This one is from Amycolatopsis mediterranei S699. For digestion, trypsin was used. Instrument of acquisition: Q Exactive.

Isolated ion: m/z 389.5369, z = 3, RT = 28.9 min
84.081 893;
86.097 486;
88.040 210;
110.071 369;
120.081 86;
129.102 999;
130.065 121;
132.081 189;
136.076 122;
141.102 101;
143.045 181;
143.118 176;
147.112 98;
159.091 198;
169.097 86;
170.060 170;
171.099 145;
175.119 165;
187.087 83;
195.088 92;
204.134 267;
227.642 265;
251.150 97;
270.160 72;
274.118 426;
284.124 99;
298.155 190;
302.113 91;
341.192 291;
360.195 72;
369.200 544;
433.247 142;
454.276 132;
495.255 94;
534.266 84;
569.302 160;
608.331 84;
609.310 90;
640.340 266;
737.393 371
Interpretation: DWKPADLHGK (very strong, 99%)
Modified residues: none | Chemical formula: C53H79N15O15 | Share of listed intensity explained: 79% | Bond coverage: 8 of 9 | Precursor neutral mass: 1165.589 Da
Matched peaks: {"immonium K-NH3": 84.081, "immonium L/I": 86.097, "a1": 88.040, "immonium H": 110.071, "y1-H2O": 129.102, "PA-CO internal": 141.102, "y1": 147.112, "immonium W": 159.091, "PA internal": 169.097, "y3++": 171.099, "HG internal": 195.088, "y2": 204.134, "y4++": 227.642, "LH internal": 251.150, "a2": 274.118, "PAD internal": 284.124, "b2": 302.113, "y3": 341.192, "y7-H2O++": 360.195, "y7++": 369.200, "y8++": 433.247, "y4": 454.276, "PADLH internal": 534.266, "y5": 569.302, "y6": 640.340, "y7": 737.393}